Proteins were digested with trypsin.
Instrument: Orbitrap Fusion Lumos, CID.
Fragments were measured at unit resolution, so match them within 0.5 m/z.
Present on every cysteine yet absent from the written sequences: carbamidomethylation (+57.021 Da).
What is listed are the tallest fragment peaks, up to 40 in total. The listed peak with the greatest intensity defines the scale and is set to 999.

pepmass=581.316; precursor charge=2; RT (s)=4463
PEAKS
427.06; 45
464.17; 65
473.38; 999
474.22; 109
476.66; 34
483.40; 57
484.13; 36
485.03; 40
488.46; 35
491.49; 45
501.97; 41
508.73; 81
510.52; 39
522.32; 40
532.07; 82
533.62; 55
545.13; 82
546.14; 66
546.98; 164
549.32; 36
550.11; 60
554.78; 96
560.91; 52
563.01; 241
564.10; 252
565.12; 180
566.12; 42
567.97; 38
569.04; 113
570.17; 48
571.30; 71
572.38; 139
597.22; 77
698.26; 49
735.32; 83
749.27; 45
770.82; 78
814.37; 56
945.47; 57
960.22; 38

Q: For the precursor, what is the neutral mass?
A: With 1.00728 as the proton mass, (m/z − 1.00728) × 2 = 1160.617 Da.

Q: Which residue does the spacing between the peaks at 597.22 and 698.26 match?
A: The gap comes to 101.04. The residue that fits is threonine (T), residue mass 101.05.

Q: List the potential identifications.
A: TDPLGLTFAAR (prob. 0.99)

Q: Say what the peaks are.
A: 427.06: b4; 464.17: y4; 473.38: y9²⁺; 484.13: b5; 572.38: precursor-H2O²⁺; 597.22: b6; 698.26: b7; 735.32: y7; 945.47: y9

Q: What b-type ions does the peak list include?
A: b4, b5, b6 and b7.

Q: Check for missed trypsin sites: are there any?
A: No, none.

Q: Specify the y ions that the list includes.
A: y4, y7 and y9.